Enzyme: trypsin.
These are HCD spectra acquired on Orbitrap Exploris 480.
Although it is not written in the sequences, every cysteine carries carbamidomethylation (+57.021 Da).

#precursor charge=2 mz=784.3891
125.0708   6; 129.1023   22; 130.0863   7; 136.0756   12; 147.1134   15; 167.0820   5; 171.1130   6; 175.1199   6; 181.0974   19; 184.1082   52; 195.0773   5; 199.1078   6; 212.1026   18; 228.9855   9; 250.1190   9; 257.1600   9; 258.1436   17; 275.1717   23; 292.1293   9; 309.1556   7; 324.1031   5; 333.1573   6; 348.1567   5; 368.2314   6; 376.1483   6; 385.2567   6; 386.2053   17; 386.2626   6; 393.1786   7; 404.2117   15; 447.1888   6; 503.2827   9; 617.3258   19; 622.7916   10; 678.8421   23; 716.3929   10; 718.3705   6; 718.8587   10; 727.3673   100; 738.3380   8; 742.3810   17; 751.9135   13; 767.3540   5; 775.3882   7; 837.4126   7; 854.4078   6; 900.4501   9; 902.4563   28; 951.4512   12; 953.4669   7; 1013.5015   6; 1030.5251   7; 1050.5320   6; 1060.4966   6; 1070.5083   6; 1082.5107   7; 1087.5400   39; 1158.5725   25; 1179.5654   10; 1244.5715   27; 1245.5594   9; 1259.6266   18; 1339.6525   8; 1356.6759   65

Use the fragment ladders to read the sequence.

The neutral mass of the precursor (m/z 784.3891, 2+) is 1566.764 Da.

Series: y; read from: C-terminus; start: water plus a proton (19.018):
y1 147.1134: +128.0956 = K
y2 275.1717: +128.0583 = Q
y3 404.2117: +129.0400 = E
y4 503.2827: +99.0710 = V
y5 617.3258: +114.0431 = N
y6 716.3929: +99.0671 = V
y? 902.4563: +186.0634 = a gap consistent with W, or A + D, or E + G
y? 1030.5251: +128.0688 = Q
y? 1087.5400: +57.0149 = G
y? 1158.5725: +71.0325 = A
y? 1259.6266: +101.0541 = T
y? 1356.6759: +97.0493 = P
End of the y ladder to MH+: 211.10 = a gap consistent with N + P

Reading from the N-terminal end, the b series starts at a proton (1.007):
b2 212.1026: +211.0953 = a gap consistent with N + P
b3 309.1556: +97.0530 = P
b? 951.4512: +642.2956 = a gap, not read here

The steps fix {211.0953}PTAGQ{186.0634}VNVEQK, where a mass stands for residues that they leave open.

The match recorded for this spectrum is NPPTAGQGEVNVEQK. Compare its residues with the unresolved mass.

- NP: calculated 211.096, observed 211.0953
- GE: calculated 186.064, observed 186.0634
Its calculated mass is 1566.764 Da, and the precursor gives 1566.764.

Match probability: 0.99
Labelled peaks:
727.37 → y14²⁺
1356.68 → y13
184.11 → a2
1087.54 → y10
902.46 → y8
1158.57 → y11
678.84 → y13²⁺
275.17 → y2
129.10 → y1-H2O
181.10 → internal PT-H2O
617.33 → y5
212.10 → b2
1259.63 → y12
258.14 → y2-NH3
386.21 → y3-H2O
147.11 → y1
404.21 → y3
951.45 → b10
716.39 → y6
718.86 → y14-NH3²⁺
503.28 → y4
292.13 → b3-NH3
257.16 → y2-H2O
1339.65 → y13-NH3
130.09 → y1-NH3
1030.53 → y9
309.16 → b3
775.39 → p-H2O²⁺
393.18 → b4-NH3
718.37 → y14-H2O²⁺
171.11 → internal PT-CO
199.11 → internal PT
1070.51 → y10-NH3
1013.50 → y9-NH3
195.08 → b2-NH3